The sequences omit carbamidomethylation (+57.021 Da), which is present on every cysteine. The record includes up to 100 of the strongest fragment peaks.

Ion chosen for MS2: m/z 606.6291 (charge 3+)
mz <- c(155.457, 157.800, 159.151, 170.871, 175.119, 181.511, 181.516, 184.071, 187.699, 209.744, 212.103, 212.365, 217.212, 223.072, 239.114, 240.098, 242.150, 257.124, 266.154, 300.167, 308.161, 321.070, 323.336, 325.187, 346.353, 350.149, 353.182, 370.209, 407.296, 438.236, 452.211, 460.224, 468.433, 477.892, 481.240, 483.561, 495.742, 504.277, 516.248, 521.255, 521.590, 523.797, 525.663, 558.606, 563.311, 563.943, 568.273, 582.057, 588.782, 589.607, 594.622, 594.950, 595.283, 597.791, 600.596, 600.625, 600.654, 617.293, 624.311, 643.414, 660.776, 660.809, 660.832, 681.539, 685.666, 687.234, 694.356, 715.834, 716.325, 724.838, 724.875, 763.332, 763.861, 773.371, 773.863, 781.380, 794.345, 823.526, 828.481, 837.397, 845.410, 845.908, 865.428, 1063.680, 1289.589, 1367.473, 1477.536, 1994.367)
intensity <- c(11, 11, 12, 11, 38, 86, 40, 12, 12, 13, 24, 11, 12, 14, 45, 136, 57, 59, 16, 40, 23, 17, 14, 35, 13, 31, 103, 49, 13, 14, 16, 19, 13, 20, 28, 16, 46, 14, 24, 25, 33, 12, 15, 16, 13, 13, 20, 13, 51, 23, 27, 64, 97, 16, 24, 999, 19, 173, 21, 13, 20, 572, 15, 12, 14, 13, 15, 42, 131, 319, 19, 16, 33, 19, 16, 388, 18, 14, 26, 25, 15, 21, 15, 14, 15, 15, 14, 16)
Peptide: QQLQSGWAQMEEARR, probability 99%
Chemical formula: C75H120N26O25S; Calculated monoisotopic mass: 1816.8639 Da; Mass error: +0.9 ppm; Share of listed intensity explained: 73%; Backbone bonds with an ion: 10 of 14; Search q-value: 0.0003; Neutral mass: 1816.865 Da; Residues the ladder does not order: Q9-E11, E12-R14
Fragment assignments:
  175.12 y1
  239.11 b2-H2O
  240.10 b2-NH3
  242.15 int(QL)
  257.12 b2
  266.15 y4^2
  353.18 b3-NH3
  370.21 b3
  460.22 y7^2
  481.24 b4-NH3
  483.56 y12^3
  495.74 y8^2
  521.26 y13^3
  521.59 y13^3+i
  563.94 y14^3
  568.27 b5-NH3
  588.78 y9^2
  600.63 parent-H2O^3
  617.29 y10^2
  624.31 b6-H2O
  660.81 y11^2
  715.83 y12-H2O^2
  716.33 y12-NH3^2
  724.84 y12^2
  773.37 y6-H2O
  781.38 y13^2
  845.41 y14^2
  845.91 y14^2+i

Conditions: The material is from Chlamydomonas reinhardtii. Recorded for this sample: strain: CC-4422 (dhc1b-3, mt+); genotype: dhc1b-3 temperature-sensitive dynein-2 heavy chain mutant; material: cilia; treatment: 34 °C for 10 hours, in situ DSSO cross-linking; medium: Tris-acetate-phosphate (TAP); extract: DSSO cross-linked peptides, size exclusion chromatography fraction; fraction: SEC B12. The protease here was trypsin. Instrument = Orbitrap Eclipse.